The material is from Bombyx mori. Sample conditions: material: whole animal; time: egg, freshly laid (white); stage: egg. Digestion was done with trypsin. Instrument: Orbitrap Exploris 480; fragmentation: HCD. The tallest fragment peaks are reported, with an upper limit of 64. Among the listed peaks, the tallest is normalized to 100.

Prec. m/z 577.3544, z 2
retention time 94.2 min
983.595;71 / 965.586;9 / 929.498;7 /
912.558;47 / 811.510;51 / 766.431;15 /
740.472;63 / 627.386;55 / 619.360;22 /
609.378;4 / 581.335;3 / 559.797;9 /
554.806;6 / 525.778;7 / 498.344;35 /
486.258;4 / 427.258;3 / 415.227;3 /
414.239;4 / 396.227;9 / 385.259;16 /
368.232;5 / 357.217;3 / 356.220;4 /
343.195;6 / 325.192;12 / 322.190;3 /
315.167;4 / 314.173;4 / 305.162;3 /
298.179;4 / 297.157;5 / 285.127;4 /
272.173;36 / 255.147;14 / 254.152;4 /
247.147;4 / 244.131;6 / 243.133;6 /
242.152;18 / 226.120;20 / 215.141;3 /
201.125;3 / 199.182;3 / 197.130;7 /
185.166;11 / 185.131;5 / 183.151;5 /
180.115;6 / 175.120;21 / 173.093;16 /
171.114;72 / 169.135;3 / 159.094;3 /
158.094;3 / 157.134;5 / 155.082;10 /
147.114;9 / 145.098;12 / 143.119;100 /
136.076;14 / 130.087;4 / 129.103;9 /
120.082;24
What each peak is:
- 175.120: y1
- 272.173: y2
- 385.259: y3
- 498.344: y4
- 627.386: y5
- 740.472: y6
- 811.510: y7
- 912.558: y8
- 983.595: y9
- 171.114: b2
- 242.152: b3
- 414.239: b5
- 158.094: y1-NH3
- 255.147: y2-NH3
- 368.232: y3-NH3
- 609.378: y5-H2O
- 965.586: y9-H2O
- 325.192: b4-H2O
- 396.227: b5-H2O
- 143.119: a2
- 145.098: internal-AT-CO
- 155.082: internal-AT-H2O
- 157.134: internal-AL-CO
- 173.093: internal-AT
- 185.131: internal-AL
- 215.141: internal-LE-CO
- 226.120: internal-ATA-H2O
- 243.133: internal-LE
- 244.131: internal-ATA
- 314.173: internal-ALE
- 356.220: internal-LEI
- 357.217: internal-ATAL
- 427.258: internal-ALEI
Peptide matches:
#1 AVATALEIIPR, 0.99
Mods: none
Formula: C52H92N14O15
Calculated mass: 1152.6867 Da
Matched intensity: 78%
Bond coverage: 9 of 10
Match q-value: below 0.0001
Organism: Bombyx mori
Order taken from the database: A1-V2